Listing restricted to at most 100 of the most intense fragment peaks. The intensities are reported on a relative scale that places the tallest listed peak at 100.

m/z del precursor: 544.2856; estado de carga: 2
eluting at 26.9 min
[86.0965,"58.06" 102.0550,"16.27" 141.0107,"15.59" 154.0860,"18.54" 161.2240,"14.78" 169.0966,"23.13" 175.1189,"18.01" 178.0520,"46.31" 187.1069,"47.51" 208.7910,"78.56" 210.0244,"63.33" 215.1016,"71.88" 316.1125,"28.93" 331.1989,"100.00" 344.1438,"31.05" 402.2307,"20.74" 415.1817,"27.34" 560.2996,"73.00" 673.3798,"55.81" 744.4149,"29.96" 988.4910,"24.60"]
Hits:
1. VDEALGTAPSK [0.99]
Modified residues: none | Error: +0.9 ppm | Intensity explained: 70% | Bond coverage: 7 of 10 | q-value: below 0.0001 | Protein match: Iron-sulfur-binding reductase (RAM_47045, A0A9R0UE67) | Protein's organism: Amycolatopsis mediterranei | Residues the ladder does not order: G6-T7, P9-K11
Matched peaks:
- y3+, 331.1989
- y4+, 402.2307
- y6+, 560.2996
- y7+, 673.3798
- y8+, 744.4149
- y10+, 988.4910
- b2+, 215.1016
- b3+, 344.1438
- b4+, 415.1817
- a2+, 187.1069
- internal AP, 169.0966
- internal DEA, 316.1125
- imm(L/I), 86.0965
- imm(E), 102.0550

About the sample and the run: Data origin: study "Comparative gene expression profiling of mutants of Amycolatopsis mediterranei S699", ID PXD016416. Origin (species): Amycolatopsis mediterranei S699. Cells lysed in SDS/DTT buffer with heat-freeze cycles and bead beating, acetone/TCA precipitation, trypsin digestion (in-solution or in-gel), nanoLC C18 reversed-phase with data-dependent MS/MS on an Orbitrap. Sample details: material: cells. The proteins were cleaved with trypsin. The spectra were recorded on Q Exactive.